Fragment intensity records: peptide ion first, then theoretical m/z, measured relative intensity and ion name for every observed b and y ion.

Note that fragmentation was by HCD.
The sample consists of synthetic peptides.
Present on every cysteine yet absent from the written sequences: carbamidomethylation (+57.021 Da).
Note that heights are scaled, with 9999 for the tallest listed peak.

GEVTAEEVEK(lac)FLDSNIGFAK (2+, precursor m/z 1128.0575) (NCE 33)
147.113	7162 y(1)
218.150	9203 y(2)
286.140	9647 b(3)
387.187	9999 b(4)

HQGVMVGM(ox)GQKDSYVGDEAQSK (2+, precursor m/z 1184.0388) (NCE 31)
234.145	2505 y(2)
266.125	6835 b(2)
323.146	362 b(3)
362.203	2690 y(3)
422.215	2614 b(4)
433.241	9628 y(4)
553.255	1744 b(5)
562.283	9999 y(5)
652.324	7929 b(6)
677.310	2666 y(6)
734.332	5737 y(7)
833.400	1200 y(8)
856.380	940 b(8)
973.435	1802 y(18)++
996.463	1256 y(9)
1003.441	568 b(19)++
1041.460	818 b(10)
1051.480	2849 y(20)++
1083.495	3322 y(10)
1110.986	1223 b(21)++
1115.509	1396 y(21)++
1169.555	549 b(11)
1198.522	1136 y(11)
1284.582	1405 b(12)
1326.617	1219 y(12)
1633.746	2159 b(15)
1805.795	2328 b(17)
1814.823	954 y(17)

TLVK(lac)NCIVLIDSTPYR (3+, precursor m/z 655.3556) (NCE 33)
175.119	1250 y(1)
215.139	1643 b(2)
218.121	125 y(3)++
312.161	113 y(5)++
314.207	483 b(3)
314.687	669 b(5)++
338.182	148 y(2)
435.235	2644 y(3)
514.324	955 b(4)
536.283	1324 y(4)
623.315	6821 y(5)
628.366	864 b(5)
714.892	88 b(12)++
738.342	9999 y(6)
851.426	6655 y(7)
932.006	282 y(15)++
964.510	5790 y(8)
1063.578	2761 y(9)
1176.662	177 y(10)